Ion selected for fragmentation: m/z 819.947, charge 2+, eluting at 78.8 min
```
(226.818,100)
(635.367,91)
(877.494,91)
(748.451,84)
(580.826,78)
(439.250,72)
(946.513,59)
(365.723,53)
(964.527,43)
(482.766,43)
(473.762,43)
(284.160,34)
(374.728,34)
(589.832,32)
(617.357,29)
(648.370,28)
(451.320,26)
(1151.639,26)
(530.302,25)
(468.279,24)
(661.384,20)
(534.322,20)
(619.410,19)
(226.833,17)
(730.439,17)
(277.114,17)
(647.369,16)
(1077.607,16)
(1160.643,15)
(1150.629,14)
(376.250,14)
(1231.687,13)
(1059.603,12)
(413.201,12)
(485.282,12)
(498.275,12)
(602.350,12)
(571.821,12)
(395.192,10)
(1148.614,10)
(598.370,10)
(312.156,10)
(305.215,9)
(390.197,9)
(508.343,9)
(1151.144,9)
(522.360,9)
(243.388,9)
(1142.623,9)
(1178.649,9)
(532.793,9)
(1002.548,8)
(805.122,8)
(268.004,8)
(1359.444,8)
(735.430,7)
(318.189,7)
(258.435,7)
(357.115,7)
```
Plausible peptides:
1. [TMTpro]-ASATIESLTALSGN	0.99
Modified residues: a TMTpro tag on the N-terminus
Elemental formula: C63[13C]7H120N16[15N]2O26
Intensity explained: 37%
Organism: Bdellovibrio bacteriovorus
Stretches of unproven order: S2-A3, S12-N14
Peak labels:
ion	m/z
y3	277.114
intact tag	305.215
b1	376.250
y4	390.197
b3	534.322
b4-H2O	617.357
b4	635.367
b5-H2O	730.439
b5	748.451
b6	877.494
b7-H2O	946.513
b7	964.527
b8-H2O	1059.603
b8	1077.607
b9-H2O	1160.643
b9	1178.649
b10-H2O	1231.687

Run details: Protein cleavage by trypsin. Instrument of acquisition: Orbitrap Fusion Lumos.